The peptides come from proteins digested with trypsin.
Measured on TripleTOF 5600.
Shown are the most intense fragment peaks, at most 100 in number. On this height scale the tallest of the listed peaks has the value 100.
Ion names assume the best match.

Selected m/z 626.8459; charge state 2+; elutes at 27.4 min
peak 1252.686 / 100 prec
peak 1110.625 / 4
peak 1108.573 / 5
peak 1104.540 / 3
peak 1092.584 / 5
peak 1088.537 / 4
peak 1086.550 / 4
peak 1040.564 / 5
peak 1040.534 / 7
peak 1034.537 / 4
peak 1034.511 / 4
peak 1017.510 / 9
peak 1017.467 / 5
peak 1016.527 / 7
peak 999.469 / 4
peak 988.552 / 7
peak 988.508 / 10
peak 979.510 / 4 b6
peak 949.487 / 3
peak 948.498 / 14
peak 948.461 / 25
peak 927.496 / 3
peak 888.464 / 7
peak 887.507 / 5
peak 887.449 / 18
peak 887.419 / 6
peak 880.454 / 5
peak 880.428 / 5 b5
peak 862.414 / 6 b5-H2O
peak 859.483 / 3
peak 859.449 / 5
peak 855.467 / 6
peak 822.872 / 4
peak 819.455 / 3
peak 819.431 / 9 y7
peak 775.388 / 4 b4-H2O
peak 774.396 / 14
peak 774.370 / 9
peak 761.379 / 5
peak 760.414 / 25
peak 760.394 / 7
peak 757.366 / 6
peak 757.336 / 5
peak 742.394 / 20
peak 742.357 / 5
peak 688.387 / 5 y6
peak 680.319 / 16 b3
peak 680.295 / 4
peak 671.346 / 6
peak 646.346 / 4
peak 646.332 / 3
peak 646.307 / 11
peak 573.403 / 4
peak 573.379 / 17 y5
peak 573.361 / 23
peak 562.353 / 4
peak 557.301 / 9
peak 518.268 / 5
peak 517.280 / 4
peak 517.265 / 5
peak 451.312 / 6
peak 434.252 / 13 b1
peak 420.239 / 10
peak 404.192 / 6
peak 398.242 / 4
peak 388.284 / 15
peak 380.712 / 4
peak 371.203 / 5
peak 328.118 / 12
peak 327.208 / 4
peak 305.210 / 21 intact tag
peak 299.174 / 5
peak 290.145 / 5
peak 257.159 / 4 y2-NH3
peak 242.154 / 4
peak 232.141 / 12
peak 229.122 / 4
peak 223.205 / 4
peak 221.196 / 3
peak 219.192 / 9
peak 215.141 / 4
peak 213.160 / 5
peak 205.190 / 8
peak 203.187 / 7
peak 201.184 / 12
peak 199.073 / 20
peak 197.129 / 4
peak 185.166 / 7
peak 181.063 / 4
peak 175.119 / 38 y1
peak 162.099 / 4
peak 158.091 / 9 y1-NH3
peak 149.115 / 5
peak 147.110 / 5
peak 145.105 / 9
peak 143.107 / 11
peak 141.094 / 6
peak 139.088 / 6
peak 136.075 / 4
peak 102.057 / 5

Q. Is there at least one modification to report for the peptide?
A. Yes, it is modified: an iTRAQ 8-plex tag on the N-terminus.

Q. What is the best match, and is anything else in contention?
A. [iTRAQ8plex]-EMDLSVVR
Chance of being right: 0.99

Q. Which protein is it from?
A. Nuclear factor NF-kappa-B p105 subunit (NFKB1, A0ABI7YP10), residues 206 to 213 (shared; other genes: 1).

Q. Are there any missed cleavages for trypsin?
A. Count: 0.

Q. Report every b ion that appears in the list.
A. b1, b3, b5 and b6.

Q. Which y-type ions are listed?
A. y1, y5, y6 and y7.